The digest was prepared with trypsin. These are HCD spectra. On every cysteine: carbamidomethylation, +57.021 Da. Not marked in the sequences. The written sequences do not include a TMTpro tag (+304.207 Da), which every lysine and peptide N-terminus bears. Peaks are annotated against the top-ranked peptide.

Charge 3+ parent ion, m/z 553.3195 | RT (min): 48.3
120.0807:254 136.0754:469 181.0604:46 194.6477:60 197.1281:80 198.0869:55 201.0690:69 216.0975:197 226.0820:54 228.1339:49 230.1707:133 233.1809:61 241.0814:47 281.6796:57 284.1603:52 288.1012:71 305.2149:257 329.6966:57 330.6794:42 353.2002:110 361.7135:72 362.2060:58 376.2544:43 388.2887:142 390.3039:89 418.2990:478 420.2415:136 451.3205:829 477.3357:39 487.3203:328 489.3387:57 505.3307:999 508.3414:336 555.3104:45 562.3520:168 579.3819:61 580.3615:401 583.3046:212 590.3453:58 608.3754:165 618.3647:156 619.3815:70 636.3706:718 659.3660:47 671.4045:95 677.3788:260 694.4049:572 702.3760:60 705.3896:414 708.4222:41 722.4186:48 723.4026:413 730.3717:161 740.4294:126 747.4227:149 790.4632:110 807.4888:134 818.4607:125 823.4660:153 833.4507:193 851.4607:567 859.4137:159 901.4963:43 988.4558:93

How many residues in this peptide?
Peptide length = 9 residues.

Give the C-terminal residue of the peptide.
That is lysine (K).

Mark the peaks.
[(451.3205, "y1 +K"), (580.3615, "y2 +E"), (694.4049, "y3 +N"), (807.4888, "y4 +L"), (418.2990, "b1 +L"), (505.3307, "b2 +S"), (636.3706, "b3 +M"), (723.4026, "b4 +S"), (851.4607, "b5 +Q"), (562.3520, "y2-H2O"), (281.6796, "y2-H2O++"), (677.3788, "y3-NH3"), (790.4632, "y4-NH3"), (487.3203, "b2-H2O"), (618.3647, "b3-H2O"), (705.3896, "b4-H2O"), (833.4507, "b5-H2O"), (390.3039, "a1"), (477.3357, "a2"), (608.3754, "a3"), (823.4660, "a5"), (198.0869, "internal SQ-H2O"), (216.0975, "internal SQ"), (228.1339, "internal LN"), (305.2149, "tag ion")]

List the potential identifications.
LSMSQLNEK
Probability: 0.99
Likely interfering peptide: DYFEEYGK/3 at m/z 553.62, with y2 508.3414, b2 583.3046, y3 671.4045, b3 730.3717, b4 859.4137, b5 988.4558